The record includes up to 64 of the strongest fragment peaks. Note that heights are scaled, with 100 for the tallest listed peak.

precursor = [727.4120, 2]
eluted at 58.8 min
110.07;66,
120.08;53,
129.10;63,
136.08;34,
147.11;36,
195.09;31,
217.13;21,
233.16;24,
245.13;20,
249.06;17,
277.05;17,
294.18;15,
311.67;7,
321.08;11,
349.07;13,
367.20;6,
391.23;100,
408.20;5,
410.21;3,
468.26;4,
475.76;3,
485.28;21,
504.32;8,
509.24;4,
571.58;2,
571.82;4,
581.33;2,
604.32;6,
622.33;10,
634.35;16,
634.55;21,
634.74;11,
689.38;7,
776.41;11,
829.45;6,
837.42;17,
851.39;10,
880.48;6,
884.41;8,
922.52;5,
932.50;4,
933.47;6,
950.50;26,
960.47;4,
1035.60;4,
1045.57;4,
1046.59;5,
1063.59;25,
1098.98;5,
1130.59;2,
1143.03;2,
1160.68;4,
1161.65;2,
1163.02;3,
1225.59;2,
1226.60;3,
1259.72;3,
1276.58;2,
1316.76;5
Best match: HGVNTISQIIPFK 0.99
Calculated mass: 1452.8089 Da
Error: +0.4 ppm
Bonds covered: 11 of 12
Measured neutral mass: 1452.809 Da
Order taken from the database: S7-Q8
Peak assignments:
110.07,imm(H)
120.08,imm(F)
129.10,y1-18
147.11,y1
195.09,b2
217.13,int(PF-28)
245.13,int(PF)
294.18,y2
311.67,b6^2
391.23,y3
408.20,b4
410.21,b8-18^2
475.76,b9^2
504.32,y4
509.24,b5
571.82,b11-18^2
604.32,b6-18
622.33,b6
837.42,b8
922.52,a9
932.50,b9-18
933.47,b9-17
950.50,b9
1035.60,a10
1045.57,b10-18
1063.59,b10
1160.68,y10
1259.72,y11
1316.76,y12

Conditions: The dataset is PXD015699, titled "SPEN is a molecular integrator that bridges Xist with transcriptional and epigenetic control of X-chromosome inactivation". Source species: Mus musculus. Experimental condition: material: nuclear extract; extract: GFP-trap immunoprecipitate. Proteins were cut into peptides with trypsin. MS instrument: Q Exactive HF-X | fragmentation: HCD.